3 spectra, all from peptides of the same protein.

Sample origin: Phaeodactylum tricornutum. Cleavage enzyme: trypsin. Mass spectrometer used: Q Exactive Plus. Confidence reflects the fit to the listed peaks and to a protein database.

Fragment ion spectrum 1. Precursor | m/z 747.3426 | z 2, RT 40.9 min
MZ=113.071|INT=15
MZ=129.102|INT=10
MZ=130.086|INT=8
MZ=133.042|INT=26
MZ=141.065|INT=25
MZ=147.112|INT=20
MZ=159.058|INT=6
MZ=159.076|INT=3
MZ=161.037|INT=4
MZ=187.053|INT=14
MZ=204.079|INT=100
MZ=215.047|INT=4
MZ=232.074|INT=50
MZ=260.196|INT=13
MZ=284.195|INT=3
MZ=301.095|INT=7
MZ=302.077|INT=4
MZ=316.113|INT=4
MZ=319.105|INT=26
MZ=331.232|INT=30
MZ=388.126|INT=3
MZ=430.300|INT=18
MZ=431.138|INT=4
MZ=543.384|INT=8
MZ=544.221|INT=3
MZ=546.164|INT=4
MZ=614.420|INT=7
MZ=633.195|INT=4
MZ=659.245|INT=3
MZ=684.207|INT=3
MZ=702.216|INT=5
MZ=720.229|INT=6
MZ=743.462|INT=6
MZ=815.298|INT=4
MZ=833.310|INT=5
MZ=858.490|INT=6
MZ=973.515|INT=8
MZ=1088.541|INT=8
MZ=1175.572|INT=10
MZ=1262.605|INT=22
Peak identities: {"y1+": 147.112, "y2+": 260.196, "y3+": 331.232, "y4+": 430.300, "y5+": 543.384, "y6+": 614.420, "y7+": 743.462, "y8+": 858.490, "y9+": 973.515, "y10+": 1088.541, "y11+": 1175.572, "y12+": 1262.605, "b2+": 232.074, "b3+": 319.105, "y1-H2O+": 129.102, "y1-NH3+": 130.086, "b3-H2O+": 301.095, "b4-H2O+": 388.126, "a1+": 133.042, "a2+": 204.079, "internal AS-H2O": 141.065, "internal AS": 159.076, "internal ALV": 284.195, "internal DEA": 316.113, "internal DDEA": 431.138}
Match: C[Carbamidomethyl]ASSDDDEALVALK (confidence 0.99)

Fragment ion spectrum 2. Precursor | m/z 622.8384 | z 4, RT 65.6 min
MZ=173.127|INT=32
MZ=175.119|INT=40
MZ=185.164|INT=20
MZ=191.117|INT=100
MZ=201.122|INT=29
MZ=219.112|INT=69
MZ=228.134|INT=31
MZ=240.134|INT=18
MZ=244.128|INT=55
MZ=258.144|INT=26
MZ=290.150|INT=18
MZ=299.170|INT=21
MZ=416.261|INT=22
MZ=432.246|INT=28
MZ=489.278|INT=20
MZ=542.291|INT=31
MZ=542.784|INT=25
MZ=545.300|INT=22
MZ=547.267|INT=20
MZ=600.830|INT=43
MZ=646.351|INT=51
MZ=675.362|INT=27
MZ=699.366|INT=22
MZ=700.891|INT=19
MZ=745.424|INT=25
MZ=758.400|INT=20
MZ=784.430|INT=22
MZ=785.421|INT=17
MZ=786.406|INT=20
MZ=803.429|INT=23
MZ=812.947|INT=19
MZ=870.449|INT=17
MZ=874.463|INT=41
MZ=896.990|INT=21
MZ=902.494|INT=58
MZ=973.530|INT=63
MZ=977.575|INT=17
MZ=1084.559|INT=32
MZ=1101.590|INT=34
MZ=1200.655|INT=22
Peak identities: {"y4+": 432.246, "y5+": 547.267, "y6+": 675.362, "y7+": 803.429, "y8+": 902.494, "y10+": 1101.590, "y11+": 1200.655, "y11++": 600.830, "y13++": 700.891, "b2+": 219.112, "b3+": 290.150, "b8+": 874.463, "b9+": 973.530, "b14++": 758.400, "y2-H2O+": 258.144, "y7-H2O+": 785.421, "y7-NH3+": 786.406, "y10-NH3+": 1084.559, "y10-H2O++": 542.291, "y10-NH3++": 542.784, "a2+": 191.117, "internal SI-CO": 173.127, "internal SI": 201.122, "internal VQ": 228.134, "internal KD": 244.128, "internal VQA": 299.170}
Match: FAALKLDDVDSIVQAVQKDGVEK (confidence 0.99)

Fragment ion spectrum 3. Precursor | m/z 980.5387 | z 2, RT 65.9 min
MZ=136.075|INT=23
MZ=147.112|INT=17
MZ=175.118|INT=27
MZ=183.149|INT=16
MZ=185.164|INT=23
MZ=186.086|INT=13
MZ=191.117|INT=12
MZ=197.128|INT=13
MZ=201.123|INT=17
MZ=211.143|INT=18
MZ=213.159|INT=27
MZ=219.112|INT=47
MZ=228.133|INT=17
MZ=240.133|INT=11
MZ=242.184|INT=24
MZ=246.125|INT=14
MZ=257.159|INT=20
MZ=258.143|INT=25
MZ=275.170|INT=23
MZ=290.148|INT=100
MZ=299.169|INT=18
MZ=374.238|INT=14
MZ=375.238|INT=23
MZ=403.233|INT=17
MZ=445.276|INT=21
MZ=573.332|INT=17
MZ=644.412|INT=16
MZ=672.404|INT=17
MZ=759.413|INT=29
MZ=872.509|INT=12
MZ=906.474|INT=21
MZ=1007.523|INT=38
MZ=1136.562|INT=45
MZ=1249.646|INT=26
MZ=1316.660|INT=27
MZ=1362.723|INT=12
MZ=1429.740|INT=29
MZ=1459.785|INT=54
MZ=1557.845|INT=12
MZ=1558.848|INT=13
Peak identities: {"y1+": 147.112, "y2+": 275.170, "y3+": 374.238, "y4+": 445.276, "y5+": 573.332, "y6+": 672.404, "y8+": 872.509, "y12+": 1316.660, "y13+": 1429.740, "y14+": 1557.845, "b2+": 219.112, "b3+": 290.148, "b4+": 403.233, "b6+": 644.412, "y2-H2O+": 257.159, "y2-NH3+": 258.143, "a2+": 191.117, "a4+": 375.238, "internal IV-CO": 185.164, "internal SI": 201.123, "internal IV": 213.159, "internal VQ": 228.133, "internal LK": 242.184, "internal VQA": 299.169, "y14+ iso1": 1558.848}
Match: FAALKLDDVDSIVQAVQK (confidence 0.99)

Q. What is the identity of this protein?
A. Uncharacterized protein (PTTT1_LOCUS14250, A0A8J9S3Q2).

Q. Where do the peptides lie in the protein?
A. FAALKLDDVDSIVQAVQK (7-24), FAALKLDDVDSIVQAVQKDGVEK (7-29), CASSDDDEALVALK (43-56).

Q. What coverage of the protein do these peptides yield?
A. The peptides cover 37 of the 78 residues, i.e. 47%.